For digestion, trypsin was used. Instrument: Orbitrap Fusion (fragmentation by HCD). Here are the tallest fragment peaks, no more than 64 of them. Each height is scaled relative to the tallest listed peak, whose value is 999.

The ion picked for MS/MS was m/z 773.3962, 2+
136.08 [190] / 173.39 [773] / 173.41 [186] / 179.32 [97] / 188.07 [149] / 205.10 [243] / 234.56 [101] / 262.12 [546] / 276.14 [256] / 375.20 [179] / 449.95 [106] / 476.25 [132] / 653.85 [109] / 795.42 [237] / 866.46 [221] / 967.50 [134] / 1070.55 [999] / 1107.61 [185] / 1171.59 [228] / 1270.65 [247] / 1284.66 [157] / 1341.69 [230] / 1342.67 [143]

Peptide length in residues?
Length: 13 residues.

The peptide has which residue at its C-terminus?
Tryptophan, symbol W.

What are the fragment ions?
y1: 205.10
y2: 276.14
y9: 1070.55
y10: 1171.59
y11: 1284.66
b2: 262.12
b3: 375.20
b4: 476.25
b10: 1107.61
b11: 1270.65
b12: 1341.69
Y immonium: 136.08

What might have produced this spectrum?
FNLTPVAHNLYAW, almost certain, 99%

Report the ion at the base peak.
The ion y9 accounts for m/z 1070.55: the last 9 residues (PVAHNLYAW), charge 1+.

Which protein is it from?
Uncharacterized protein (FEAC_24890, A0A0D8FRP0), residues 130 to 142.

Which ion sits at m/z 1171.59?
The ion at m/z 1171.59 is y10, corresponding to the last 10 residues (TPVAHNLYAW), charge 1+.

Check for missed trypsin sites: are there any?
The peptide contains none.